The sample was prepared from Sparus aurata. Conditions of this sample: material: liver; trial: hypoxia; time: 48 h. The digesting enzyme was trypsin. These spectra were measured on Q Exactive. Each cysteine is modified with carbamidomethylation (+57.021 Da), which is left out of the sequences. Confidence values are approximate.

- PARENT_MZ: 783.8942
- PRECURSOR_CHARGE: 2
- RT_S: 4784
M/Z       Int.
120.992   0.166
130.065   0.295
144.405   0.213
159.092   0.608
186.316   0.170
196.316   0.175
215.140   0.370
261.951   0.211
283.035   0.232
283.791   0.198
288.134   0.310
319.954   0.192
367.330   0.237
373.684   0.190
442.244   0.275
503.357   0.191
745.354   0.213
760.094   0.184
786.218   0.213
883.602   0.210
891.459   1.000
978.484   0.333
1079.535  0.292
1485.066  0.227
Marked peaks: imm(W) 159.092; b2 215.140; y8 891.459; y9 978.484; y10 1079.535
Candidate: LTWSTSPPSTNTFK (90%)
PTMs: none
Theoretical neutral mass: 1565.7726 Da
Precursor error: +0.8 ppm
Matched intensity: 39%
Cleavages seen: 4 of 13
Neutral mass: 1565.774 Da
Order taken from the database: L1-T2, W3-S4, P7-K14